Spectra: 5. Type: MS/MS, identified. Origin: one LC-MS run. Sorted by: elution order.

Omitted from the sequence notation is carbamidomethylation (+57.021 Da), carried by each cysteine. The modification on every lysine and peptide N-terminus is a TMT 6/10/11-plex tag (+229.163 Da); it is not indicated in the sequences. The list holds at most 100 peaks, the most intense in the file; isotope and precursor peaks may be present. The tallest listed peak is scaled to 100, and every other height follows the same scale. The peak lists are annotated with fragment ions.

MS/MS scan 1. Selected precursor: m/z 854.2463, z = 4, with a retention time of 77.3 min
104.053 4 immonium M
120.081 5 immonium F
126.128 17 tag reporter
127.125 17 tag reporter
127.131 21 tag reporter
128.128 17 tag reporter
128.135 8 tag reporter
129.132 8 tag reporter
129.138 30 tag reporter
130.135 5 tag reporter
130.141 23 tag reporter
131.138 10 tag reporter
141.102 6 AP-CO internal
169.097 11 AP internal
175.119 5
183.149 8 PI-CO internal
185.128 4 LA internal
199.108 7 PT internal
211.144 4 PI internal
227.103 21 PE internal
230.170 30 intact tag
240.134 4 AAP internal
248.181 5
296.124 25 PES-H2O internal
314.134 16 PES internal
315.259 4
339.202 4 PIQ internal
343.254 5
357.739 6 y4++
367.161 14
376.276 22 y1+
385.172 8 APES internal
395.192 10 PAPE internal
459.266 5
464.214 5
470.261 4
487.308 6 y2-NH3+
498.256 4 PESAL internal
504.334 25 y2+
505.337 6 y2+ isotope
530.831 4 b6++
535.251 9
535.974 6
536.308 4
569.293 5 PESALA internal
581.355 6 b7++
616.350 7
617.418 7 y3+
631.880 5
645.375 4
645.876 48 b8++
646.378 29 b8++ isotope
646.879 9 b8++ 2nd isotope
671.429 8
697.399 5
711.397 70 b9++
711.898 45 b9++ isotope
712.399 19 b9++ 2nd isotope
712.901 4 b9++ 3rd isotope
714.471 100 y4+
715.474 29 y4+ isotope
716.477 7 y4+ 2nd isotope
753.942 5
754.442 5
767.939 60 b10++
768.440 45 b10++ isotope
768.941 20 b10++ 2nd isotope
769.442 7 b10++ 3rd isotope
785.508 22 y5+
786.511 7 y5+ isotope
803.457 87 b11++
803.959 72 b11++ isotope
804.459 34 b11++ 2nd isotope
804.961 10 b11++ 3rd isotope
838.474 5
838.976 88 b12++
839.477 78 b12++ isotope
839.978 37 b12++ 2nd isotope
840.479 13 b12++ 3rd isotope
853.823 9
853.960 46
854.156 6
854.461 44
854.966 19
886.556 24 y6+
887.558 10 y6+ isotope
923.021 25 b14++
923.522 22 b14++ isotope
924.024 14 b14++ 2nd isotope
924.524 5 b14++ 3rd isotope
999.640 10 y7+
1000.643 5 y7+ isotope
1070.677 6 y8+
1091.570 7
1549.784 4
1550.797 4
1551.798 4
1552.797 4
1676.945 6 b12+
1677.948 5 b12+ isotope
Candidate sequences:
1) KGPTAFTEMLAAPAPESALAITAPIQK via the M+2 peak | secure

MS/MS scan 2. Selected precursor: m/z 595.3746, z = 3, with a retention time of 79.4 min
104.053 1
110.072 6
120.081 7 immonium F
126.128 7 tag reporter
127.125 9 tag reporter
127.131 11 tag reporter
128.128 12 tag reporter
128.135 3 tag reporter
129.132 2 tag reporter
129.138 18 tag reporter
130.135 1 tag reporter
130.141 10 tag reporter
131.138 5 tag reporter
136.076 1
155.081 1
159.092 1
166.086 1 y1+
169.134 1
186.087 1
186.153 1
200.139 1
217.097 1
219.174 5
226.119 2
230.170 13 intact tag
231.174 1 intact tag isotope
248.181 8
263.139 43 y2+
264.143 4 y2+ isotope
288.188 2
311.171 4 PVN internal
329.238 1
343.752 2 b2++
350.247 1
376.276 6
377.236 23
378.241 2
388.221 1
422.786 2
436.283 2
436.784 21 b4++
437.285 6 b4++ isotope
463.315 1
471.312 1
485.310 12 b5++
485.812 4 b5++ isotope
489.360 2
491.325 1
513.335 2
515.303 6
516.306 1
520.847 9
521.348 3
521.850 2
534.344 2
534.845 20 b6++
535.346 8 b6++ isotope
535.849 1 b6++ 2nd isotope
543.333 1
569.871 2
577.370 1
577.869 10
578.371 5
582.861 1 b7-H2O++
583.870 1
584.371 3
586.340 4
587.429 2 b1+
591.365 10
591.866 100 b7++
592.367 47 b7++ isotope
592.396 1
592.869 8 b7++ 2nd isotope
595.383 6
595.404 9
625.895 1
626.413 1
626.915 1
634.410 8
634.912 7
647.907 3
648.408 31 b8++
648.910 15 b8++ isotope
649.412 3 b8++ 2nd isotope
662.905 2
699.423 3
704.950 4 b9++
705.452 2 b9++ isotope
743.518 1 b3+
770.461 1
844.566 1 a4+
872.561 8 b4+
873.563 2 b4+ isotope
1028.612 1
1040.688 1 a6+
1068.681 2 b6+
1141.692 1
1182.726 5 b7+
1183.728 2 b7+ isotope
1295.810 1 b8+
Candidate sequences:
1) KVGEPVNLLIPF | secure

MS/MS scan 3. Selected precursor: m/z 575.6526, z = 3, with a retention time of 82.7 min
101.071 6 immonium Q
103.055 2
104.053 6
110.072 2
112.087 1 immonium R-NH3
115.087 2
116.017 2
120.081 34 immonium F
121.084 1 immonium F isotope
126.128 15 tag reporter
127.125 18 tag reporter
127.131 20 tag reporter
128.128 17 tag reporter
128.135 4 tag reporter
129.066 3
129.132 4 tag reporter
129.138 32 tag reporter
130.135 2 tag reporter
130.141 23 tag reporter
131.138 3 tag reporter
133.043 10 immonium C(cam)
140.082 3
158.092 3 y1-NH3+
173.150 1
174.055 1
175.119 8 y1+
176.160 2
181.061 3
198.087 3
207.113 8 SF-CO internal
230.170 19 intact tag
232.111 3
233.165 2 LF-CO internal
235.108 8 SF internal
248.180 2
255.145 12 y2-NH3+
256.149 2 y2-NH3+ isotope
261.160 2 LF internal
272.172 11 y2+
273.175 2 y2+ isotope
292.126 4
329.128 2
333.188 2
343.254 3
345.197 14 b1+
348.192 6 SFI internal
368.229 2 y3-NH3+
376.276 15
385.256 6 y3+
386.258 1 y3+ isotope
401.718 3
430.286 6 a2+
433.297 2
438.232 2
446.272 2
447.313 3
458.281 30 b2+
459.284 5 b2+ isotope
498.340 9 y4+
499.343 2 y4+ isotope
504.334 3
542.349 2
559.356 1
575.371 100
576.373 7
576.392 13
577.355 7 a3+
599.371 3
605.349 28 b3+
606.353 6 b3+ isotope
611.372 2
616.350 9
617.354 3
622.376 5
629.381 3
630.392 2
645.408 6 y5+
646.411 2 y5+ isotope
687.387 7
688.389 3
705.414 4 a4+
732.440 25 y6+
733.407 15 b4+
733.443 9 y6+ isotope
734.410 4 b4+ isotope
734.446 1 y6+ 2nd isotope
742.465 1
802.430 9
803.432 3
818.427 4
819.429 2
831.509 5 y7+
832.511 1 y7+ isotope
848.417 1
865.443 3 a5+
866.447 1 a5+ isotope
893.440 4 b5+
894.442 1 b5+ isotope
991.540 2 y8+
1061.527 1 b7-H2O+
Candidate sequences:
1) DLFQCVSFIIPR via the M+1 peak | secure

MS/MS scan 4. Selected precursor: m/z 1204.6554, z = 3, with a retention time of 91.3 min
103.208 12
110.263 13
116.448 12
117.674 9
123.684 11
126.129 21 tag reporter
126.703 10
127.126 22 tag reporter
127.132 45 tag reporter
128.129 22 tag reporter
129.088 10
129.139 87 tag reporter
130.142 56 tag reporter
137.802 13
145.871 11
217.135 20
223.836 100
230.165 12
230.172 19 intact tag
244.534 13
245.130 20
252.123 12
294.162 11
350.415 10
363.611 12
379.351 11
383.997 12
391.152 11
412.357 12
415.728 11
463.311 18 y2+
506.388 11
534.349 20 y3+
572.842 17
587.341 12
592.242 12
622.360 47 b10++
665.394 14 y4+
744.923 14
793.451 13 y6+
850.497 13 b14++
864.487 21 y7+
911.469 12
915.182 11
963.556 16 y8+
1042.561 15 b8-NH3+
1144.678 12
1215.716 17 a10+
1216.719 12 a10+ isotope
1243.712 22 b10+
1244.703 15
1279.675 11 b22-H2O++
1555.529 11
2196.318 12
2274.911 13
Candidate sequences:
1) RVSMELGGLAPFIVFDSANVDQAVAGAMASK via the M+2 peak | probable

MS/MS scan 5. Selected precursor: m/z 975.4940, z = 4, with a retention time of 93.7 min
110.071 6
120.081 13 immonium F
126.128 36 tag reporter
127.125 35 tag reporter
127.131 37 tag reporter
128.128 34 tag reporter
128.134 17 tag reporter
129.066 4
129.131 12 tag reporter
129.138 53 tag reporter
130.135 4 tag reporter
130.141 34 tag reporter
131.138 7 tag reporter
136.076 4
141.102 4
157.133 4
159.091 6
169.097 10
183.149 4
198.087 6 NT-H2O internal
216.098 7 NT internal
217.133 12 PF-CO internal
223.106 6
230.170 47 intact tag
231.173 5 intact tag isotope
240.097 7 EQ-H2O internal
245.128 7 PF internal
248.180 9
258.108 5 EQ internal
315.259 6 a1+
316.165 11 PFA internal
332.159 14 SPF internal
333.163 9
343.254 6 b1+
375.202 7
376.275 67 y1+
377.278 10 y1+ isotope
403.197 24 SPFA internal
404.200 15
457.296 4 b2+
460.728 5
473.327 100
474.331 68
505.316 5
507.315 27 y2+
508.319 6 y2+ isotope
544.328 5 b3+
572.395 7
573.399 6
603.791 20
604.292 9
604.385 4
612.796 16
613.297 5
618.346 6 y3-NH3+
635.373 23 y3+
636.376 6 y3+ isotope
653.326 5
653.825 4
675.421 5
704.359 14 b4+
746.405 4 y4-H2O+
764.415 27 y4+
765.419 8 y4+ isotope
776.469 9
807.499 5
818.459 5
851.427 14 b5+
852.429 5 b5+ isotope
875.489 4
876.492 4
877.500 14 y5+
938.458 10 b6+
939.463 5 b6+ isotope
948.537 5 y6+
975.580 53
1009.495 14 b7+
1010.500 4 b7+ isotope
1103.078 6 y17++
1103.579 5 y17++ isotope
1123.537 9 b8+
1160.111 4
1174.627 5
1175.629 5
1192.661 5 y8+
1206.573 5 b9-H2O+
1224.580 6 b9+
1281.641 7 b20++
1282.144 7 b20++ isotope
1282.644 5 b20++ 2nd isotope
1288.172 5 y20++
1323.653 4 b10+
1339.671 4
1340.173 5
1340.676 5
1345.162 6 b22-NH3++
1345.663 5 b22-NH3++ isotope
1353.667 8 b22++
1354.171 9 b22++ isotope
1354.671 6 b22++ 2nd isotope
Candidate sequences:
1) INSCFSANTVEQIIENLRQDGSPFAIEQMK via the M+1 peak | probable

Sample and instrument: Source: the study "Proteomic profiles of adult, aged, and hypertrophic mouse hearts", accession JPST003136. Sample from Mus musculus. Sample details: strain: C57BL/6J; material: heart left ventricle. Cleavage enzyme: trypsin. The measurements used Q Exactive as the mass spectrometer and HCD for fragmentation.